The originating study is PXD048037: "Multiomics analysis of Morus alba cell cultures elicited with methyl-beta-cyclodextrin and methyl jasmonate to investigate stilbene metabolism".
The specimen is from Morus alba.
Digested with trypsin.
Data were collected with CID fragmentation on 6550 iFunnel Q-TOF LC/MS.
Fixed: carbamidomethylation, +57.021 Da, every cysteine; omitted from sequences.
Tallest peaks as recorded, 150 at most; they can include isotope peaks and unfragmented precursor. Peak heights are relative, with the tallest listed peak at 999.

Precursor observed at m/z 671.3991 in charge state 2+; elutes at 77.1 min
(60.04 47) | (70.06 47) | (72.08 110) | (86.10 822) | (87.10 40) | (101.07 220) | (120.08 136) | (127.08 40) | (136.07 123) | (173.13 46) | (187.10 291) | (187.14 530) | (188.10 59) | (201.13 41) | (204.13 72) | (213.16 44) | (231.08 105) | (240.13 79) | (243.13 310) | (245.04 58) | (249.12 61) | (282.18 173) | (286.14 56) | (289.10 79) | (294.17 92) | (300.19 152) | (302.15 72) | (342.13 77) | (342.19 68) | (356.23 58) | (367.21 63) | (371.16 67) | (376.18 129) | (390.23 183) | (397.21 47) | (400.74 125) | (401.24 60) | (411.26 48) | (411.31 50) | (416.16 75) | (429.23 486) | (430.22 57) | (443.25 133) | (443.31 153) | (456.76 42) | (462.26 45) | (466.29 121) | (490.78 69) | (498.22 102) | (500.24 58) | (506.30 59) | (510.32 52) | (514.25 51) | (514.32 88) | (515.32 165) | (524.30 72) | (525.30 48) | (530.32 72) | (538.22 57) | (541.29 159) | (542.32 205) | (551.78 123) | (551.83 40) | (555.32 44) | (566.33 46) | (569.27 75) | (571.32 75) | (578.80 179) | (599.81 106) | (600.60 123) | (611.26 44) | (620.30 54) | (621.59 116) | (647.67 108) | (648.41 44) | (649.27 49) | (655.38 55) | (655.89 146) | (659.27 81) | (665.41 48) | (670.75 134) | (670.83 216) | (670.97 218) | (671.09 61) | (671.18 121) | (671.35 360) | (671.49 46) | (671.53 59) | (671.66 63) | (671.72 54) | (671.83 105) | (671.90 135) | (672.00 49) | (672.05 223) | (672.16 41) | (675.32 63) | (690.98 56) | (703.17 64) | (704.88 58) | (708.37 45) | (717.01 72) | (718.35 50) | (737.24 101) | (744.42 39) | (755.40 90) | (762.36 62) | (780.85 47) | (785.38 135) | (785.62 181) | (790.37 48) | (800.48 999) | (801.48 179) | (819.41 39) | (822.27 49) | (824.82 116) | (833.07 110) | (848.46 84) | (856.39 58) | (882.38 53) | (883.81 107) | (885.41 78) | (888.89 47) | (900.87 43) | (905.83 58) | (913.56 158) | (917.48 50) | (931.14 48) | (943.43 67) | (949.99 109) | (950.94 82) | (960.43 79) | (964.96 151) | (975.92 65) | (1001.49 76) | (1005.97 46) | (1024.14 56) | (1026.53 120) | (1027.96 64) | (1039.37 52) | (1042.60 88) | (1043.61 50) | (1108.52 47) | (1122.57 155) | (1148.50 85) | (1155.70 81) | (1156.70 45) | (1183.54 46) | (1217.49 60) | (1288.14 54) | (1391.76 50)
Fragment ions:
- S immonium, 60.04
- P immonium, 70.06
- V immonium, 72.08
- L/I immonium, 86.10
- L/I immonium isotope, 87.10
- b2, 187.10
- y2, 204.13
- b3-H2O, 282.18
- y6-NH3 2+, 294.17
- b3, 300.19
- y8 2+, 400.74
- a4, 401.24
- internal IPVT, 411.26
- b4, 429.23
- internal SLEI, 443.25
- a5, 514.32
- b5-H2O, 524.30
- b5, 542.32
- y8, 800.48
- y9, 913.56
- y10, 1042.60
- y10 isotope, 1043.61
- y11, 1155.70
- y11 isotope, 1156.70
Best match: VSLEIPVTLVSGK (prob. 0.90)
Elemental formula: C61H108N14O19; Calculated mass: 1340.7915 Da; Bond coverage: 5 of 12; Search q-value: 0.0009; From protein: Beta-galactosidase (L484_007672, W9R6T5); Stretches of unproven order: V1-S2, P6-S11, G12-K13